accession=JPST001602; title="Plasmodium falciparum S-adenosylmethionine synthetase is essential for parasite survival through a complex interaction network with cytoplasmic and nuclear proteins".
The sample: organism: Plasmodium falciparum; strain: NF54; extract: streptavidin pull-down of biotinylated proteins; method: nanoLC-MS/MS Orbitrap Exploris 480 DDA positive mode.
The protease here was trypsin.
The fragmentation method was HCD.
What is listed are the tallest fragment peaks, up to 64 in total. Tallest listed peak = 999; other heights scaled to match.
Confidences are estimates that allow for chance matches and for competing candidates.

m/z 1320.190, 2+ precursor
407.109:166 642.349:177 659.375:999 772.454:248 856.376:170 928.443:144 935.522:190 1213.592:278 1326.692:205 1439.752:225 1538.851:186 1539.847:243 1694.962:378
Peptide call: EVLNNNNFGVVIIDYYLPNTSIK
Confidence: probable
PTMs: none; Calculated mass: 2638.3643 Da
Peak identities: y6-NH3 at 642.349 | y6 at 659.375 | y7 at 772.454 | y8 at 935.522 | y10 at 1213.592 | y11 at 1326.692 | y12 at 1439.752 | y13 at 1538.851 | y13 isotope at 1539.847 | y15 at 1694.962